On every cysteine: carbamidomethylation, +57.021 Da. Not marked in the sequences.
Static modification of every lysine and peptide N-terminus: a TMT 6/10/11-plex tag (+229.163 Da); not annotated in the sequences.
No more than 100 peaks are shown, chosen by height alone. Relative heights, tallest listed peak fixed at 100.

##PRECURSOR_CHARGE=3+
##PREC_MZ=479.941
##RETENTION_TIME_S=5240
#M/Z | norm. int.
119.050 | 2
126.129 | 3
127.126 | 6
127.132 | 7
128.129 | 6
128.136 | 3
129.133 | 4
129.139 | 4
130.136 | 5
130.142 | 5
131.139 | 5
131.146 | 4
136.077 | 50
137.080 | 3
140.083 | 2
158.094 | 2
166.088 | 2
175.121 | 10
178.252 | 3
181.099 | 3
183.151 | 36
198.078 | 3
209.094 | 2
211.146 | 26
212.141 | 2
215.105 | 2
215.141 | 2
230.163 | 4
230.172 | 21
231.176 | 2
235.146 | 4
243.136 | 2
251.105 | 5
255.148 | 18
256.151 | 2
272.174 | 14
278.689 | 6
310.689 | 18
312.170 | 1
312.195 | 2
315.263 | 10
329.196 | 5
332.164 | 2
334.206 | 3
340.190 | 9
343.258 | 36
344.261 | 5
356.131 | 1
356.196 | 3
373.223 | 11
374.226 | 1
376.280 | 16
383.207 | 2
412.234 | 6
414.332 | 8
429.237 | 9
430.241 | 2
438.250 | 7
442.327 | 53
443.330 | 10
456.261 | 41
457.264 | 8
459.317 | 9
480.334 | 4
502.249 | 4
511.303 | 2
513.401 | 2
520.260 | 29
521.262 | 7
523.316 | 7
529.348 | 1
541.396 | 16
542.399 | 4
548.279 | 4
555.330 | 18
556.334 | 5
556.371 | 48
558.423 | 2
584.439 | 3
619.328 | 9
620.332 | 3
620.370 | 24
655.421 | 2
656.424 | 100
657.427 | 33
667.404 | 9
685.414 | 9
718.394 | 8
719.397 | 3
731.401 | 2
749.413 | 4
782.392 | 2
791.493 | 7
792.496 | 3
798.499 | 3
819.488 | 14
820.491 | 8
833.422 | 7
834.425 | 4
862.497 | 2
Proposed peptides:
  LVVDYVM[+15.9949]TPR (0.99)
PTMs: oxidation on M7; Monoisotopic mass: 1436.7900 Da; Intensity explained: 67%; Bonds covered: 9 of 9; From protein: Aldehyde oxidase and xanthine dehydrogenase molybdopterin binding (Dhaf_3146, B8G1B6); Position in protein: 849-858; Neutral mass: 1436.801 Da; Order not fixed by the main ion series: none
Fragment assignments:
ion	m/z
b(4)	656.424
b(2)	442.327
imm Y	136.077
y(4)-CH4SO	456.261
b(1)	343.258
b(4) M+1	657.427
y(4)	520.260
cleaved tag	230.172
y(5)-CH4SO	555.330
y(2)-NH3	255.148
b(3)	541.396
b(5)	819.488
y(2)	272.174
y(3)	373.223
a(1)	315.263
b(2) M+1	443.330
y(1)	175.121
y(5)	619.328
y(4)-CH4SO M+1	457.264
b(5) M+1	820.491
y(6)-CH4SO	718.394
a(2)	414.332
a(5)	791.493
y(7)-CH4SO	833.422
y(4) M+1	521.262
reporter	127.132
reporter	128.129
reporter	127.126
reporter	131.139
b(1) M+1	344.261
y(5)-CH4SO M+1	556.334
reporter	130.136
reporter	130.142
reporter	129.139
y(4)-H2O	502.249
b(3) M+1	542.399
reporter	129.133
y(7)-CH4SO M+1	834.425
reporter	131.146
y(9)²⁺	548.279
y(3)-NH3	356.196
reporter	126.129
reporter	128.136
imm Y M+1	137.080
y(6)-CH4SO M+1	719.397
a(5) M+1	792.496
y(5) M+1	620.332
VD internal	215.105
y(6)	782.392
a(3)	513.401
cleaved tag M+1	231.176
y(1)-NH3	158.094
y(2)-NH3 M+1	256.151
y(3) M+1	374.226

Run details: In terms of species, the sample is from Desulfitobacterium hafniense DCB-2. Recorded for this sample: strain: DCB-2; material: cells; extract: OFF-Gel peptide fraction; fraction: 07. The peptides result from digestion with trypsin. Precursors were fragmented using HCD; instrument: Orbitrap Fusion Lumos.